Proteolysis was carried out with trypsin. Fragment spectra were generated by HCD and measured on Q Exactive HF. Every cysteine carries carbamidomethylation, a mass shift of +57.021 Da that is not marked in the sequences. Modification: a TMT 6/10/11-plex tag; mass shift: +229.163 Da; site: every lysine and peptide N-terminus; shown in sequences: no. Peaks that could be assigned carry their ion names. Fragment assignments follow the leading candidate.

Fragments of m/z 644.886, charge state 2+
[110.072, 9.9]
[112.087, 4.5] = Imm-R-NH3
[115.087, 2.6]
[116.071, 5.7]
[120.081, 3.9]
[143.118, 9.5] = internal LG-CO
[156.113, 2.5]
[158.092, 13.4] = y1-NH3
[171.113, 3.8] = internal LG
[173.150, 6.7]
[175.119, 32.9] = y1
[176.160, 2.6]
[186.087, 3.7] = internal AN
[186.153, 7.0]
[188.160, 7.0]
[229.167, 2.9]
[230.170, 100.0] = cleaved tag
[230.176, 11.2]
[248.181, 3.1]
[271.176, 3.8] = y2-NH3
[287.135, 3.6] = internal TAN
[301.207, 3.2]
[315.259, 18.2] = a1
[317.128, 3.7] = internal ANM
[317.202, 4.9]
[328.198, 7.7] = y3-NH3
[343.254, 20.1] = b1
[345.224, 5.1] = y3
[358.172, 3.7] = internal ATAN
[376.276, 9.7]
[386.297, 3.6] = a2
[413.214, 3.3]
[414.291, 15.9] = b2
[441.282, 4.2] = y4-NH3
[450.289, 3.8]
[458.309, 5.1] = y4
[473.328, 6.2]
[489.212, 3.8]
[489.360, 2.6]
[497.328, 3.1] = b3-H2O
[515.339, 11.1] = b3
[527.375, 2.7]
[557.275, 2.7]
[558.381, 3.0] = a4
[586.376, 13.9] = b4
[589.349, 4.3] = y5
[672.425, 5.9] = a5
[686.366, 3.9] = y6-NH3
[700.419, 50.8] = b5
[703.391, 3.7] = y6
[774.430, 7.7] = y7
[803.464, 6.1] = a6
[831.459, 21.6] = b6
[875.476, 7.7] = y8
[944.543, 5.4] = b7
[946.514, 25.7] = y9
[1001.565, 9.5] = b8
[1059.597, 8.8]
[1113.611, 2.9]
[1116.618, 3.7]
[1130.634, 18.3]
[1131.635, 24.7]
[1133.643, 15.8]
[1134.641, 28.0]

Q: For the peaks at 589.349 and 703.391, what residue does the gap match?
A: Gap 114.042: asparagine (N), residue mass 114.043.

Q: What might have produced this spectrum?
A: IATANMLGIR
Chance of being right: 0.99

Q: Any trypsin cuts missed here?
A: No site was missed.

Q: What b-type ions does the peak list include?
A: b1, b2, b3, b4, b5, b6, b7 and b8.